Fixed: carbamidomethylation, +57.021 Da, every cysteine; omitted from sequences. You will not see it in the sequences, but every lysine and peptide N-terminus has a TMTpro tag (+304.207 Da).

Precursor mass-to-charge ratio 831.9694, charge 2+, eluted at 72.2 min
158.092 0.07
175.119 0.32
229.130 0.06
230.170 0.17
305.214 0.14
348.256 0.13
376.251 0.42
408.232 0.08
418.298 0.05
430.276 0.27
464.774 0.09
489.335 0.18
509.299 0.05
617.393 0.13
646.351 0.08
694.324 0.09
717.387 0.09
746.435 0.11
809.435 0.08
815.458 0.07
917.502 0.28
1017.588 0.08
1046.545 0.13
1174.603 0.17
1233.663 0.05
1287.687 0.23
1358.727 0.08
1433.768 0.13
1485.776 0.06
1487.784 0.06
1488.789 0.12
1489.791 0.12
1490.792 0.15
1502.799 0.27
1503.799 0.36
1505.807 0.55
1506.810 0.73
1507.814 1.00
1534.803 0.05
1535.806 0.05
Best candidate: ALQESLASELAAR (almost certain)
Modifications: only the fixed ones
Elemental formula: C65[13C]7H124N18[15N]2O24
Mass error: -1.8 ppm
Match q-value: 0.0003
Peaks accounted for:
158.092: y1-NH3
175.119: y1
229.130: y2-NH3
305.214: tag ion
348.256: a1
376.251: b1
430.276: y4
489.335: b2
617.393: b3
646.351: y6
717.387: y7
746.435: b4
815.458: b5-H2O
917.502: y9
1017.588: b7
1046.545: y10
1174.603: y11
1233.663: b9
1287.687: y12

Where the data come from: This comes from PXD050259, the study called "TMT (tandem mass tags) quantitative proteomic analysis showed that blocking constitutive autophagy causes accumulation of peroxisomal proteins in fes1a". This sample is of Arabidopsis thaliana origin. Sample details: material: seedlings; medium: MS solid medium. Cleaved with trypsin. The fragmentation method was HCD, and the measurements were made on Q Exactive HF.